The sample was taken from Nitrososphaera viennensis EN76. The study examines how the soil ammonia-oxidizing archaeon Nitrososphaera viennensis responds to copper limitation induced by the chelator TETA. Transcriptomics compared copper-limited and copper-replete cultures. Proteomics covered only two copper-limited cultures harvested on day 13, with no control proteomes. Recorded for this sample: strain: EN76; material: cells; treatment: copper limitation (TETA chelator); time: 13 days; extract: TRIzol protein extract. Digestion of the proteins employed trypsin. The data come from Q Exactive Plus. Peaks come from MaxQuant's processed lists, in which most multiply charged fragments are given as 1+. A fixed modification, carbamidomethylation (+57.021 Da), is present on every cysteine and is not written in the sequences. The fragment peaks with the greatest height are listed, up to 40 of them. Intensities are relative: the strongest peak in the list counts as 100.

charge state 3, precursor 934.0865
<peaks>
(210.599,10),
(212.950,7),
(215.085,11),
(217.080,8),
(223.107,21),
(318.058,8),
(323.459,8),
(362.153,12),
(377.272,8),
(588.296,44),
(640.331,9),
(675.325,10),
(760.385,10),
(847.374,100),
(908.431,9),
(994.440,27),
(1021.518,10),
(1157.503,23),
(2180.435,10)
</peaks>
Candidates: {"MTFPVFNALYDGASEYFGDSPSQEK": "90%"}
Modifications: none; Calculated monoisotopic mass: 2799.2374 Da; Precursor error: +0.1 ppm; Intensity explained: 74%; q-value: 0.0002; Protein match: Uncharacterized protein (NVIE_013660, A0A060HJZ5); Taxon: Nitrososphaera viennensis; Precursor neutral mass: 2799.238 Da
What each peak is:
<peaks>
(210.599,10) (unknown),
(212.950,7) (unknown),
(215.085,11) (b2-H2O),
(217.080,8) (int(SE)),
(223.107,21) (unknown),
(318.058,8) (unknown),
(323.459,8) (unknown),
(362.153,12) (b3-H2O),
(377.272,8) (unknown),
(588.296,44) (y5),
(640.331,9) (unknown),
(675.325,10) (y6),
(760.385,10) (unknown),
(847.374,100) (y8),
(908.431,9) (b8),
(994.440,27) (y9),
(1021.518,10) (b9),
(1157.503,23) (y10),
(2180.435,10) (unknown)
</peaks>